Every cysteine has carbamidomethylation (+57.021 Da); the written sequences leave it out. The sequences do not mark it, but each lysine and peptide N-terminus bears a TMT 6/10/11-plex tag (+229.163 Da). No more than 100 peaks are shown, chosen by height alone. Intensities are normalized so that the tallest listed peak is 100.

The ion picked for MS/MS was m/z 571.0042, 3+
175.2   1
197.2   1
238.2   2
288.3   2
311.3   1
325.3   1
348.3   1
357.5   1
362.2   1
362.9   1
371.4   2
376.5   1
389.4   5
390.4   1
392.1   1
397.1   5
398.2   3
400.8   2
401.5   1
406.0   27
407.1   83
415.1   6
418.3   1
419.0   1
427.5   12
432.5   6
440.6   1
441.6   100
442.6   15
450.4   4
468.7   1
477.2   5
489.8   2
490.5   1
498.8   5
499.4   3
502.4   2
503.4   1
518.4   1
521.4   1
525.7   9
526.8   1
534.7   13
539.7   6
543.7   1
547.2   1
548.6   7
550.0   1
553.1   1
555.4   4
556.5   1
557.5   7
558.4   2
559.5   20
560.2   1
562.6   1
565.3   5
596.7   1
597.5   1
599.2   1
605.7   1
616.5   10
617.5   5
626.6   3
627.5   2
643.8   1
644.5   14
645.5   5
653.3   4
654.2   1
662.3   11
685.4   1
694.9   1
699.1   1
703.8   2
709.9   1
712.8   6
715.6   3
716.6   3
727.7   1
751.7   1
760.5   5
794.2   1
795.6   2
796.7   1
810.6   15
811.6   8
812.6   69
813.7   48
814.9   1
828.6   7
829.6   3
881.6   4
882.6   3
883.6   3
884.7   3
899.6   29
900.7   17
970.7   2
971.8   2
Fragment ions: y3 at 389.4; y4 at 502.4; y5 at 616.5; y6 at 715.6; y7 at 812.6; y7^2 at 407.1; y9 at 970.7; y10^2 at 534.7; b3 at 557.5; b4 at 644.5; b6 at 828.6; b7 at 899.6; b7^2 at 450.4; b9^2 at 548.6; b11^2 at 662.3; y10-H2O^2 at 525.7; b6-H2O at 810.6; b7-H2O at 881.6; b7-H2O^2 at 441.6; y3 isotope at 390.4; b3 isotope at 558.4; y5 isotope at 617.5; b4 isotope at 645.5; b6-H2O isotope at 811.6; b6 isotope at 829.6; b7-H2O isotope at 882.6; b7 isotope at 900.7
Candidate sequences: {"VLDSPSAPVNLTIR": "very high"}
Molecular formula: C73[13C]4H132N19[15N]O23
Monoisotopic mass: 1709.9879 Da
Intensity explained: 64%
Bonds covered: 9 of 13
Source protein: Titin (Ttn, A2ASS6)
Measured neutral mass: 1709.991 Da
Order not fixed by the main ion series: V1-D3, T12-R14

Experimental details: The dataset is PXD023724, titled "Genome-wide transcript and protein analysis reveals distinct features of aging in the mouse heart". The sample was obtained from Mus musculus. Conditions of this sample: strain: Diversity Outbred; material: heart; mixed in run: 10 mice of ages 6, 12 and 18 months, both sexes. Digest: trypsin. These are CID spectra acquired on Orbitrap Fusion. Low-resolution MS/MS; allow 0.5 m/z on fragment masses.